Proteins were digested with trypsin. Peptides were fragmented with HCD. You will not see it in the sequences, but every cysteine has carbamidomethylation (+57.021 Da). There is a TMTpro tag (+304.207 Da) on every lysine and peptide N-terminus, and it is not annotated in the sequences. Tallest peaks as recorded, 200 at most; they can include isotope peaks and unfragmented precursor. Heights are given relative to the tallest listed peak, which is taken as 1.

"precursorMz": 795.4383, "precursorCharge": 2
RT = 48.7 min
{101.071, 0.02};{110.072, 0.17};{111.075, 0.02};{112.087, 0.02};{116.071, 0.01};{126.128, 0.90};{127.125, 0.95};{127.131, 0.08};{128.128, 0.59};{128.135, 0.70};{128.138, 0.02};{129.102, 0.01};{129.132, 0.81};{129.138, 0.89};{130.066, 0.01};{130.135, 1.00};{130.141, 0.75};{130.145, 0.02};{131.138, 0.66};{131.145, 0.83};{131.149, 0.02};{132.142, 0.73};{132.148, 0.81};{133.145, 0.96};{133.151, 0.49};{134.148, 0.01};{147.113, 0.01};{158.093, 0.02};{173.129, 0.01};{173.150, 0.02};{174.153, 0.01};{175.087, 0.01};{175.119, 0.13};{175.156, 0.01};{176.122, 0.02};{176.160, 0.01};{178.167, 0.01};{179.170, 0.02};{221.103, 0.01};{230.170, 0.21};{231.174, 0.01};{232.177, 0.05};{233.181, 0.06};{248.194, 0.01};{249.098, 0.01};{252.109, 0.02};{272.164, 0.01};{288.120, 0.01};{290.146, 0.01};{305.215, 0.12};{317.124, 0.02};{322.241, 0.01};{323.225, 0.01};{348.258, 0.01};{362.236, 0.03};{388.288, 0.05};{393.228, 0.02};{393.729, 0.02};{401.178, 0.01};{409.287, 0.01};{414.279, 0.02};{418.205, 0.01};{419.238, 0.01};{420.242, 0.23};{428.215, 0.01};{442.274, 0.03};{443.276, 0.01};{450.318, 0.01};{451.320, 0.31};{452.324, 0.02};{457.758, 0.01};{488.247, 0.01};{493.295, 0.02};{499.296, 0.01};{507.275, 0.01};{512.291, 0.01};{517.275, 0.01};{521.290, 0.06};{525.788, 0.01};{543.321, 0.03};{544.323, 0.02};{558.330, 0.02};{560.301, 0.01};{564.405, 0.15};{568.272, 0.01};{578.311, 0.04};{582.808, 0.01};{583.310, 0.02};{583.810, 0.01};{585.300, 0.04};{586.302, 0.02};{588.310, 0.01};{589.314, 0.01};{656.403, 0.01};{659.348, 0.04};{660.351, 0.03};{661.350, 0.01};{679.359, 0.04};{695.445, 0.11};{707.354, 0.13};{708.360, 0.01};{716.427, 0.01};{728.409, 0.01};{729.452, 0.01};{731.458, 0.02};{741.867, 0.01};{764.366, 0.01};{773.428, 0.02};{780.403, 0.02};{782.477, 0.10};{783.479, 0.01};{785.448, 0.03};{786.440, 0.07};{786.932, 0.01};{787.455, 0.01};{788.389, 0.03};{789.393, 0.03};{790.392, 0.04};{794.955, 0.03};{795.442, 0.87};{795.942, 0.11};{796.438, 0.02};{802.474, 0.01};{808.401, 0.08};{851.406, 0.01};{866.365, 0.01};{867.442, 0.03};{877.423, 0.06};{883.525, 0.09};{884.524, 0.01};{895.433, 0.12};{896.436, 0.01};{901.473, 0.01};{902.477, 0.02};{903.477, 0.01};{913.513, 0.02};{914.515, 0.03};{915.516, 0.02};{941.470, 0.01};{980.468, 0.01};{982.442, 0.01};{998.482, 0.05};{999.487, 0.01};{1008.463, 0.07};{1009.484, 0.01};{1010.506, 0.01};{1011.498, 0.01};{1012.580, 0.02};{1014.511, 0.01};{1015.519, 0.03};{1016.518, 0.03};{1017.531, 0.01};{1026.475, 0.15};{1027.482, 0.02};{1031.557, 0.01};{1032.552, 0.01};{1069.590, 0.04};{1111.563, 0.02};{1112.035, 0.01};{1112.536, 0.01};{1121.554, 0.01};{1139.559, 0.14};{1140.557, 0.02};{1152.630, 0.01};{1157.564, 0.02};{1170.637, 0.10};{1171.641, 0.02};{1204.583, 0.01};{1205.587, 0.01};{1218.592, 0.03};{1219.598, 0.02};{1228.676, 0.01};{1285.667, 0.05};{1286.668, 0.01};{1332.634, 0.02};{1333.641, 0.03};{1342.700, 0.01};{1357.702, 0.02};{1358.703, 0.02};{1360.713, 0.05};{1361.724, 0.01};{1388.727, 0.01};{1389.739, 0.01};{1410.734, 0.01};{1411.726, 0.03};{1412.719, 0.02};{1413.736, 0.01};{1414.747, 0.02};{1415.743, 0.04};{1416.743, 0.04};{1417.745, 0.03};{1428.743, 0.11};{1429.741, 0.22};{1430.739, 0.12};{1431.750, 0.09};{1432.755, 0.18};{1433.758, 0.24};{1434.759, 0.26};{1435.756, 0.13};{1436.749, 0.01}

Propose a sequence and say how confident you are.
DTGETSMLK [secure, 99%]

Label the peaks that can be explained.
126.128 [tag reporter] | 127.125 [tag reporter] | 127.131 [tag reporter] | 128.128 [tag reporter] | 128.135 [tag reporter] | 128.138 [tag reporter] | 129.132 [tag reporter] | 129.138 [tag reporter] | 130.135 [tag reporter] | 130.141 [tag reporter] | 130.145 [tag reporter] | 131.138 [tag reporter] | 131.145 [tag reporter] | 131.149 [tag reporter] | 132.142 [tag reporter] | 132.148 [tag reporter] | 133.145 [tag reporter] | 133.151 [tag reporter] | 134.148 [tag reporter] | 288.120 [internal TGE] | 305.215 [intact tag] | 420.242 [b1] | 451.320 [y1] | 452.324 [y1 13C] | 493.295 [a2] | 521.290 [b2] | 560.301 [b3-18] | 564.405 [y2] | 578.311 [b3] | 679.359 [a4] | 695.445 [y3] | 707.354 [b4] | 708.360 [b4 13C] | 780.403 [a5] | 782.477 [y4] | 783.479 [y4 13C] | 786.440 [prec-18^2+] | 786.932 [prec-17^2+] | 790.392 [b5-18] | 795.442 [prec^2+] | 795.942 [prec^2+ 13C] | 796.438 [prec^2+ 13C2] | 808.401 [b5] | 867.442 [a6] | 877.423 [b6-18] | 883.525 [y5] | 884.524 [y5 13C] | 895.433 [b6] | 896.436 [b6 13C] | 998.482 [a7] | 999.487 [a7 13C] | 1008.463 [b7-18] | 1026.475 [b7] | 1027.482 [b7 13C] | 1069.590 [y7] | 1111.563 [a8] | 1121.554 [b8-18] | 1139.559 [b8] | 1140.557 [b8 13C] | 1152.630 [y8-18] | 1170.637 [y8] | 1171.641 [y8 13C]

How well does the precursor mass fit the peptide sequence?
By calculation the m/z is 795.4387, which means an error of -0.4 ppm.

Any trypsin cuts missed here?
Zero missed sites.

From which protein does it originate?
STEAP1 protein (STEAP1, Q9UHE8, Homo sapiens), residues 31 to 39; it is shared, with other genes numbering 1.

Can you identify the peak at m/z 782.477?
The ion observed at m/z 782.477 is y4. It represents the last 4 residues (SMLK), charge 1+.